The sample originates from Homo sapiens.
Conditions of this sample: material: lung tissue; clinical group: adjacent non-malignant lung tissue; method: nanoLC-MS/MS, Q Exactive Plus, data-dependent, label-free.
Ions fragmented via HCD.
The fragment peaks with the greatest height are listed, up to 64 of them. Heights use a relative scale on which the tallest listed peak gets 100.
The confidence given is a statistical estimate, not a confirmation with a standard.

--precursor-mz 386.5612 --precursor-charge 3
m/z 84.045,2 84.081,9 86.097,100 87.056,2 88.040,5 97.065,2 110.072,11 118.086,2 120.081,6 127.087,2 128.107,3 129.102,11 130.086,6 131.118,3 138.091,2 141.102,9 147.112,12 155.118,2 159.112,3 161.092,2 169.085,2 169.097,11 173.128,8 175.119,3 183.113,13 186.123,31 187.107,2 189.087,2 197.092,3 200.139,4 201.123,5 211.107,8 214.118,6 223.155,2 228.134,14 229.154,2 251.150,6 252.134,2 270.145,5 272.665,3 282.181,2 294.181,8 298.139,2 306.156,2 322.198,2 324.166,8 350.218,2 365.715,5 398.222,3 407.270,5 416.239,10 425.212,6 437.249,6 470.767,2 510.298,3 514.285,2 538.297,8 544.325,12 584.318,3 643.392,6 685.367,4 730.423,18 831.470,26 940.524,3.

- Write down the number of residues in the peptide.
  Residue count: 10.

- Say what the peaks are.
  147.112 (y1); 294.181 (y2); 544.325 (y4); 272.665 (y4^2); 643.392 (y5); 322.198 (y5^2); 730.423 (y6); 365.715 (y6^2); 831.470 (y7); 416.239 (y7^2); 228.134 (b2); 129.102 (y1-18); 130.086 (y1-17); 514.285 (y9-17^2); 211.107 (b2-17); 200.139 (a2); 159.112 (int(SV-28)); 161.092 (int(TS-28)); 169.097 (int(SV-18)); 173.128 (int(VT-28)); 183.113 (int(VT-18)); 186.123 (int(NV-28)); 187.107 (int(SV)); 189.087 (int(TS)); 201.123 (int(VT)); 214.118 (int(NV)); 223.155 (int(HL-28)); 251.150 (int(HL)); 306.156 (int(SVH-18)); 324.166 (int(SVH)); 350.218 (int(VHL)); 425.212 (int(TSVH)); 437.249 (int(SVHL)); 84.081 (immonium K-17); 86.097 (immonium L/I); 87.056 (immonium N); 110.072 (immonium H); 120.081 (immonium F)

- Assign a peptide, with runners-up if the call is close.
  1) LNVTSVHLFK, very high, 99%